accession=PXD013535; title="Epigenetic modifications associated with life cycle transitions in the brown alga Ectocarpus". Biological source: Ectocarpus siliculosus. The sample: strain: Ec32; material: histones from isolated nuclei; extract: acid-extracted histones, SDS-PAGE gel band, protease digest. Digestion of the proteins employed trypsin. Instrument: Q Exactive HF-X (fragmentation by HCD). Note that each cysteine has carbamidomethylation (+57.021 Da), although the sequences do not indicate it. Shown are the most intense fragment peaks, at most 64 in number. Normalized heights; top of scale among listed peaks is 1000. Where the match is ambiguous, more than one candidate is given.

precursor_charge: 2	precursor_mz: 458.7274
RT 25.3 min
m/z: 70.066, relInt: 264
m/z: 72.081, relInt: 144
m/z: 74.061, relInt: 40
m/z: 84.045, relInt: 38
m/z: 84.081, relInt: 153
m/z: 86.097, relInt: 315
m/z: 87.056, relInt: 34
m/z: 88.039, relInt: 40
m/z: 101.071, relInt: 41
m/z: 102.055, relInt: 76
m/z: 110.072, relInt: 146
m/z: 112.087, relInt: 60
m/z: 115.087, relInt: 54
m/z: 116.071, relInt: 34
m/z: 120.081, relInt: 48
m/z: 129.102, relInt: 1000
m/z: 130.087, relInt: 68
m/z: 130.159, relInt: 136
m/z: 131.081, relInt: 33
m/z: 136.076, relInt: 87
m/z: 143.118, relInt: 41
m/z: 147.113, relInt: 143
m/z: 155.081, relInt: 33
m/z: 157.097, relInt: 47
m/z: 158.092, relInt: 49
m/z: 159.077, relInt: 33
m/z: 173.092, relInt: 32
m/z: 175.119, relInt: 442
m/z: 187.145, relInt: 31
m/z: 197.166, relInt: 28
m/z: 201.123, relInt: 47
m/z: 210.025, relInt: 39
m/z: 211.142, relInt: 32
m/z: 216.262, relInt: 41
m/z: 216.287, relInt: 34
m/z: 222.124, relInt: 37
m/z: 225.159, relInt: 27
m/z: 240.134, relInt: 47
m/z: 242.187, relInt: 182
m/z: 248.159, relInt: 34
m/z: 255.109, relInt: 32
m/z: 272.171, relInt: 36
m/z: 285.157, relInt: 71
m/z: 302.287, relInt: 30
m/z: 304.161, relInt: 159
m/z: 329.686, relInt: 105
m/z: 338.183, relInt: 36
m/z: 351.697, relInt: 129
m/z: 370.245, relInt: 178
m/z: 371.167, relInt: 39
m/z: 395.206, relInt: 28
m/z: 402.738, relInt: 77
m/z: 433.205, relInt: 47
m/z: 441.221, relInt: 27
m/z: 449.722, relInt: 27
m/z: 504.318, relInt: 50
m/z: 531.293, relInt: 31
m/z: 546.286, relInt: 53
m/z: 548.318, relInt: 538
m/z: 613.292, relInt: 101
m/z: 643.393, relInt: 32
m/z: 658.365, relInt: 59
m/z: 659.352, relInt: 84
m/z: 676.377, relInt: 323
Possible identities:
1) [Acetyl]-GDRLEER (confidence 0.99)
Modified residues: acetylation on the N-terminus | Monoisotopic mass: 915.4410 Da | Bond coverage: 5 of 6 | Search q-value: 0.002 | Organism: Ectocarpus siliculosus | Observed mass: 915.440 Da
Fragment matches: 175.119 -> y1+, 304.161 -> y2+, 433.205 -> y3+, 546.286 -> y4+, 351.697 -> y5++, 371.167 -> b3+, 613.292 -> b5+, 158.092 -> y1-NH3+, 449.722 -> prec-H2O++, 84.045 -> E-H2O immonium, 86.097 -> L/I immonium, 88.039 -> D immonium, 102.055 -> E immonium, 112.087 -> R-NH3 immonium